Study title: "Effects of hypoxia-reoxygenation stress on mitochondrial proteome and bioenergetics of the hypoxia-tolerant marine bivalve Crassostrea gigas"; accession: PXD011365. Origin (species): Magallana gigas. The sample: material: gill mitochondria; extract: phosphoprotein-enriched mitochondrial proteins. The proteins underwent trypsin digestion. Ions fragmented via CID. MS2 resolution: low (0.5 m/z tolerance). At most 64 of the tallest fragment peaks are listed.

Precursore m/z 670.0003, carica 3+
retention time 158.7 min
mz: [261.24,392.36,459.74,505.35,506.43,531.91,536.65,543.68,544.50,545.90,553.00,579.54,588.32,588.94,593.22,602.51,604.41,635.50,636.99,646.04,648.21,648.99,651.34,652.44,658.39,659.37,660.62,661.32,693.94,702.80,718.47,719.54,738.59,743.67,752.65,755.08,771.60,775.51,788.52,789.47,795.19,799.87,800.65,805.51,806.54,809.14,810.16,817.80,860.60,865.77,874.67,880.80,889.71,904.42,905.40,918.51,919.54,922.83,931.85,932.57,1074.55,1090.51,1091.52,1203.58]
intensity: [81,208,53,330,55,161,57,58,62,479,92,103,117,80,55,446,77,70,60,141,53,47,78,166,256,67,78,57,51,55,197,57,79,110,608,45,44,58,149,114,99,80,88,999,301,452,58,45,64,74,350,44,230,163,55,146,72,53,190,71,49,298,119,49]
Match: TEAKDLMDWISNVLMNK, 99%
Modified residues: none
Formula: C87H142N22O28S2
Theoretical neutral mass: 2006.9805 Da
Precursor error: -0.7 ppm
Precursor neutral mass: 2006.979 Da
Residues whose order the peaks leave open: T1-E2, A3-L6, M7-D8
Annotated peaks:
805.51,y7
752.65,b13(2+)
545.90,b9(2+)
809.14,b14(2+)
602.51,b10(2+)
874.67,b15(2+)
505.35,y4
806.54,y7+i
1090.51,b9
658.39,b6
889.71,y15(2+)
392.36,y3
718.47,y6
931.85,b16(2+)
904.42,b8
788.52,y7-17
918.51,y8
646.04,b11(2+)
1091.52,b9+i
743.67,b13-18(2+)
553.00,y9(2+)
261.24,y2
604.41,y5
919.54,y8+i
659.37,b6+i
719.54,y6+i
905.40,b8+i
702.80,b12(2+)
506.43,y4+i
459.74,y8(2+)
693.94,b12-18(2+)
1203.58,b10